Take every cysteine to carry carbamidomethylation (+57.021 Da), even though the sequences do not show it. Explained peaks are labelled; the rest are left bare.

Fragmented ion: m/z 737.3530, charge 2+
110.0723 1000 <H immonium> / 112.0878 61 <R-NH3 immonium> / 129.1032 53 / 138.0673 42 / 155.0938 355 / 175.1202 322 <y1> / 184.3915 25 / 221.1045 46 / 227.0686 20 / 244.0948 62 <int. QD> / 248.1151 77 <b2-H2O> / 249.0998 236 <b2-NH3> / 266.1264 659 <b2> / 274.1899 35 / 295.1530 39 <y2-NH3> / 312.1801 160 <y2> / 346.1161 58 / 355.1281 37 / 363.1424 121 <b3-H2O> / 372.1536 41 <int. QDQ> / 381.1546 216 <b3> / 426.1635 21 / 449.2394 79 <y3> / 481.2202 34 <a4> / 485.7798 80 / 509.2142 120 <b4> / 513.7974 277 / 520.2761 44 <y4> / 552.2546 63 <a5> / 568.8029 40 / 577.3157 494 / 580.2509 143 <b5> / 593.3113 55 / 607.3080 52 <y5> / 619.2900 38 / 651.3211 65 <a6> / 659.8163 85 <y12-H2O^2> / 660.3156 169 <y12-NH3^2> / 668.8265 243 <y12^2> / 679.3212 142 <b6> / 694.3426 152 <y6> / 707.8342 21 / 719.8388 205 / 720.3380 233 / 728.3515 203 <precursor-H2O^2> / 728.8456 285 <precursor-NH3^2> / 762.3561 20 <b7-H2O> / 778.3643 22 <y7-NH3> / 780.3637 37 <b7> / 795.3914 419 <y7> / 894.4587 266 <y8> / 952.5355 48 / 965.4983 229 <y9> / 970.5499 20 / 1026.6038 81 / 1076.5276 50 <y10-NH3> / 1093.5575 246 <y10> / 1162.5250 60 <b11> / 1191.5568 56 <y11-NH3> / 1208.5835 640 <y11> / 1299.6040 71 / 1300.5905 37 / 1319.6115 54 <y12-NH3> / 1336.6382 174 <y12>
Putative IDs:
1. HQDQAVTSSAHHR (firm)
Elemental formula: C59H92N24O21 | Error: +3.1 ppm | Share of listed intensity explained: 75% | Bond coverage: 12 of 12 | Source protein: Centrosomal protein of 170 kDa (CEP170, Q5SW79) | Residues: 419-431 | Residues the ladder does not order: none

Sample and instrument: Organism(s): Homo sapiens. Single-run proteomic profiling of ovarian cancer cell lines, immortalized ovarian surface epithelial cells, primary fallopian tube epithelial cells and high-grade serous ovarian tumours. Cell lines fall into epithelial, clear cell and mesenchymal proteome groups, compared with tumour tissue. The sample: material: cell line; strain: IOSE397. The proteins underwent trypsin digestion. Fragmentation by HCD.